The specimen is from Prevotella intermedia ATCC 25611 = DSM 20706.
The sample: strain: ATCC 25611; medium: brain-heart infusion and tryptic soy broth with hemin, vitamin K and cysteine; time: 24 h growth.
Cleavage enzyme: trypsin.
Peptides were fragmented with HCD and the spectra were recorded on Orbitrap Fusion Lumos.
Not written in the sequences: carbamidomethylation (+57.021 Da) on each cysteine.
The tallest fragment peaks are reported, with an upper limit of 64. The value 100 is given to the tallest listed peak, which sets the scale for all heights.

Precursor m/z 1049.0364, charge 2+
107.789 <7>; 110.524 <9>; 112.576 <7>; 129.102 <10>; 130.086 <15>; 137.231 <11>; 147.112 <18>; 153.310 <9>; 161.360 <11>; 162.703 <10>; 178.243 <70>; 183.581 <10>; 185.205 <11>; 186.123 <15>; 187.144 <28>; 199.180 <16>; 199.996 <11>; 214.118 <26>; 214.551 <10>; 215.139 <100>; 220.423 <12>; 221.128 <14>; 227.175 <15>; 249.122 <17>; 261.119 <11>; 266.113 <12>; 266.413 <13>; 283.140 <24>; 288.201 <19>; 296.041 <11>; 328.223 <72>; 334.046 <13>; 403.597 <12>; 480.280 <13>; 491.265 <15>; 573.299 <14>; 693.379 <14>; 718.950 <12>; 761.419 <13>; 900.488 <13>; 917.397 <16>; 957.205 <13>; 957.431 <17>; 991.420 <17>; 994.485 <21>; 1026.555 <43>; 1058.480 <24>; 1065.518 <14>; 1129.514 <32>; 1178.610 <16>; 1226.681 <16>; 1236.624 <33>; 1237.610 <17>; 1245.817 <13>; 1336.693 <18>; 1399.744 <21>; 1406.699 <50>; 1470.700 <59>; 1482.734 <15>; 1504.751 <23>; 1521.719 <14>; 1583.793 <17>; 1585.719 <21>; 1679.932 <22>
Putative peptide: TLIIADPMLATGGSM(ox)ELGYK
How sure: high, 90%
Mods: oxidation on M15; Mass error: +2.3 ppm; Explained intensity: 40%; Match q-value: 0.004; Neutral mass: 2096.058 Da
Identified fragments: b2 (215.139) | b3 (328.223) | y14 (1470.700) | y14-64 (1406.699) | y11 (1129.514) | a2 (187.144) | y10 (1058.480) | y15 (1585.719) | y10-64 (994.485) | y1 (147.112) | y9 (957.431) | y12-64 (1178.610) | y1-17 (130.086) | y15-64 (1521.719) | y11-64 (1065.518) | y4 (480.280) | y1-18 (129.102)